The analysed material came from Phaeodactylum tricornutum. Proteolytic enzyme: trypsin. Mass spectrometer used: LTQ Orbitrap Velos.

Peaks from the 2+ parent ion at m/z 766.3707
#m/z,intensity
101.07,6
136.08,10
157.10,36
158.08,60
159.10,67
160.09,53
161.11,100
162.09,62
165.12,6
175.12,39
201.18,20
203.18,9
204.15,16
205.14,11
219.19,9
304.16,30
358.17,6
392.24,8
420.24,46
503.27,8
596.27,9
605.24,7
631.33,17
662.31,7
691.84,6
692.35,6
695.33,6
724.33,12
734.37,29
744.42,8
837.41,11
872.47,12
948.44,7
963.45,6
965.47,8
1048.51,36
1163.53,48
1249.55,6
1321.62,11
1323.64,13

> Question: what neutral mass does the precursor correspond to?
Applying (m/z − 1.00728) × 2 yields 1530.727 Da.

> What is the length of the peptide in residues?
Residue count: 9.

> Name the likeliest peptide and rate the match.
1. (itraq8)-DM(ox)QLQYEER [secure]

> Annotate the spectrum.
420.24: b1 | 175.12: y1 | 1048.51: y8-CH4SO | 304.16: y2 | 734.37: prec-CH4SO++ | 631.33: b3-CH4SO | 872.47: b5-CH4SO | 724.33: y5 | 837.41: y6 | 136.08: imm(Y) | 596.27: y4 | 965.47: y7 | 503.27: b2-CH4SO | 392.24: a1 | 744.42: b4-CH4SO | 948.44: y7-NH3 | 695.33: b3 | 101.07: imm(Q)